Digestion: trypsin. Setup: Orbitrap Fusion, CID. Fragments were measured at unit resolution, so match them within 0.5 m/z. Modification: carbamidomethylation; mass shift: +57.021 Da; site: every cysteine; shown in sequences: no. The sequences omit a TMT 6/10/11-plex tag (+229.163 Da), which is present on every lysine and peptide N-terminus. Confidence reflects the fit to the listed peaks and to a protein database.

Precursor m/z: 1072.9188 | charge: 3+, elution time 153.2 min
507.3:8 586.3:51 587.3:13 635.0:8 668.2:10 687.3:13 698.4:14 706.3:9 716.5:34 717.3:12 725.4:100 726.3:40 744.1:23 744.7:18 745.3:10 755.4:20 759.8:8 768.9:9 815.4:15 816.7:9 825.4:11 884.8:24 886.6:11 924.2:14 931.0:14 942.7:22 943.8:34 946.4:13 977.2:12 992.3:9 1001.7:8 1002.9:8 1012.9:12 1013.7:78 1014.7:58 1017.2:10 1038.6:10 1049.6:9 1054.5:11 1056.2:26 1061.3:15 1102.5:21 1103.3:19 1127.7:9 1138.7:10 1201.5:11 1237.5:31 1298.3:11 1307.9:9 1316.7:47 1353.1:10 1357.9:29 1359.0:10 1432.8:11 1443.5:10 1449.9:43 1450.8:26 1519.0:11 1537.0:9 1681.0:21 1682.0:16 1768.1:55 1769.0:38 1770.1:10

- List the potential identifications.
  LLQGGPFAPSCPLLSPPGAALGAAGTPGVASR [firm]

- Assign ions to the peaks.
  * 586.3 = y6
* 587.3 = y6 isotope
* 687.3 = y7
* 698.4 = b5
* 716.5 = y17-H2O^2+
* 725.4 = y17^2+
* 744.7 = y8
* 768.9 = y18^2+
* 815.4 = y9
* 825.4 = y19^2+
* 886.6 = y10
* 924.2 = b16-H2O^2+
* 942.7 = b7
* 943.8 = y11
* 1013.7 = b8
* 1014.7 = b8 isotope
* 1038.6 = y12-H2O
* 1054.5 = y23^2+
* 1102.5 = y24^2+
* 1127.7 = y13
* 1237.5 = b24^2+
* 1316.7 = b26^2+
* 1357.9 = b11
* 1359.0 = b11 isotope
* 1449.9 = y17
* 1450.8 = y17 isotope
* 1537.0 = y18
* 1681.0 = b14
* 1682.0 = b14 isotope
* 1768.1 = b15
* 1769.0 = b15 isotope

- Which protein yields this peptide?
  3'-5' exonuclease domain-containing protein (PAPYR_2681, A0ABQ8UNW7), residues 657 to 688.

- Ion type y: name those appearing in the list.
  y6, y7, y8, y9, y10, y11, y13, y17, y18, y19, y23 and y24.

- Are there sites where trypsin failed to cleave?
  Zero missed sites.